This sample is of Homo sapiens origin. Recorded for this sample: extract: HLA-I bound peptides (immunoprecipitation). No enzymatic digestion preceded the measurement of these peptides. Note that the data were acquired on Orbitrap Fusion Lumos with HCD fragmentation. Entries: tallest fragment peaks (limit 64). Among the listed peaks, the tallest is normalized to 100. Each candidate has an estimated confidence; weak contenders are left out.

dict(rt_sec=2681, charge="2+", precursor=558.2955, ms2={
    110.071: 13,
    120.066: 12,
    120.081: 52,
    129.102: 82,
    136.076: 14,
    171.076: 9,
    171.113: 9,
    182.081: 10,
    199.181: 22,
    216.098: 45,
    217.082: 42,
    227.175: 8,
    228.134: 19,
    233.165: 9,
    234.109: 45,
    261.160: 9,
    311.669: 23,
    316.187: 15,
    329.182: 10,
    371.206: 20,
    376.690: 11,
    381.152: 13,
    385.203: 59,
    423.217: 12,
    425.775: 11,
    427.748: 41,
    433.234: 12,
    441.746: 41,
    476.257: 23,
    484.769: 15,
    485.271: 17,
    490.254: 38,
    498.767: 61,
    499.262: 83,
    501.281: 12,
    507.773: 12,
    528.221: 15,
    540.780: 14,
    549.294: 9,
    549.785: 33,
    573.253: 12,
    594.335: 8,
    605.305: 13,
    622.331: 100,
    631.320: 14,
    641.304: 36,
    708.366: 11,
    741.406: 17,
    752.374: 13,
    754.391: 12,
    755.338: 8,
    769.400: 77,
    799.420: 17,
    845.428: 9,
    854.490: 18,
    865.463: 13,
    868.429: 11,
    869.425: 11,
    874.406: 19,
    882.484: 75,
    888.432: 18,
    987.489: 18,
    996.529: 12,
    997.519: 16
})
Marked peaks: 120.066 = y1 +T | 234.109 = y2 +N | 631.320 = y5 +HFL | 874.406 = y7 +NE | 987.489 = y8 +L | 485.271 = b4 | 622.331 = b5 +H | 311.669 = b5++ | 769.400 = b6 +F | 385.203 = b6++ | 882.484 = b7 +L | 441.746 = b7++ | 996.529 = b8 +N | 498.767 = b8++ | 216.098 = y2-H2O | 217.082 = y2-NH3 | 329.182 = y3-H2O | 605.305 = b5-NH3 | 752.374 = b6-NH3 | 376.690 = b6-NH3++ | 865.463 = b7-NH3 | 433.234 = b7-NH3++ | 490.254 = b8-NH3++ | 594.335 = a5 | 741.406 = a6 | 854.490 = a7 | 549.294 = prec-H2O++ | 549.785 = prec-NH3++ | 228.134 = internal-LN | 233.165 = internal-FL-CO | 261.160 = internal-FL | 381.152 = internal-NEH | 528.221 = internal-NEHF | 110.071 = imm H | 120.081 = imm F
Proposed sequence: KLNEHFLNT
Assignment confidence: very high
Precursor mass error: -0.6 ppm
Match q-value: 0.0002
Order not fixed by the main ion series: N3-E4